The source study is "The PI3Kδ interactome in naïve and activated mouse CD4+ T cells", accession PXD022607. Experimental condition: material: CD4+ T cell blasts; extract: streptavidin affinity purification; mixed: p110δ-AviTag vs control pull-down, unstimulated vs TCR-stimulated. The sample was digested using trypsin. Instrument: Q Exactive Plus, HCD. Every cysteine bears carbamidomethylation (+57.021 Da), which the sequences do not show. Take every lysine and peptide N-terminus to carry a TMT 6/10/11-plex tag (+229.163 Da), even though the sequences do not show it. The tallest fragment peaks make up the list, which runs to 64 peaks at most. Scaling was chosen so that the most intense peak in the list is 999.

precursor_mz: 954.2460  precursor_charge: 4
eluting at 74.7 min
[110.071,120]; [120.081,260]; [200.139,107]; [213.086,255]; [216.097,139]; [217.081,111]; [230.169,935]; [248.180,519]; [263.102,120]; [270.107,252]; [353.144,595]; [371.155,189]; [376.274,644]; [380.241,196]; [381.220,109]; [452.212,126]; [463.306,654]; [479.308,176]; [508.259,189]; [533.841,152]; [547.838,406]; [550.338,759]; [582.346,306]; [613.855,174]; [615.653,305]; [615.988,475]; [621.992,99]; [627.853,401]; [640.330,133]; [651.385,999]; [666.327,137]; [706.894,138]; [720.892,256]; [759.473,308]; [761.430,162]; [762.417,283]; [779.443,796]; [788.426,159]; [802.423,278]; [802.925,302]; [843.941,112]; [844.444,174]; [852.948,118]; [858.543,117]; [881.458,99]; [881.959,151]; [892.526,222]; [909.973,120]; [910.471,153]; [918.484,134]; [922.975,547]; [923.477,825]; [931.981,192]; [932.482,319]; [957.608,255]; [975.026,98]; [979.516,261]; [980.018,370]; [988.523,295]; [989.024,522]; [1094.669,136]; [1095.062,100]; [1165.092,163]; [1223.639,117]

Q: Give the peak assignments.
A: 110.071 [imm(H)]; 120.081 [imm(F)]; 213.086 [internal PD]; 216.097 [internal TN]; 217.081 [internal DT]; 230.169 [intact tag]; 263.102 [internal FD]; 270.107 [internal PDG]; 371.155 [internal PDGT]; 376.274 [y1+]; 380.241 [b3++]; 381.220 [y5-H2O++]; 463.306 [y2+]; 479.308 [b5++]; 547.838 [b6++]; 550.338 [y3+]; 627.853 [b7++]; 651.385 [y4+]; 720.892 [b8++]; 759.473 [b3+]; 761.430 [y5-H2O+]; 762.417 [y5-NH3+]; 779.443 [y5+]; 802.423 [b9++]; 802.925 [b9++ isotope]; 843.941 [b10-H2O++]; 844.444 [b10-H2O++ isotope]; 852.948 [b10++]; 858.543 [b4+]; 881.458 [b11++]; 881.959 [b11++ isotope]; 892.526 [y6+]; 922.975 [b12-H2O++]; 923.477 [b12-NH3++]; 931.981 [b12++]; 932.482 [b12++ isotope]; 957.608 [b5+]; 979.516 [b13-H2O++]; 980.018 [b13-NH3++]; 988.523 [b13++]; 989.024 [b13++ isotope]; 1094.669 [b6+]; 1165.092 [b17-NH3++]

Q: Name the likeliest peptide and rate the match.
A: KGDVVHCWYTGTLPDGTVFDTNIQTSSK
Confidence in the match: firm, 99%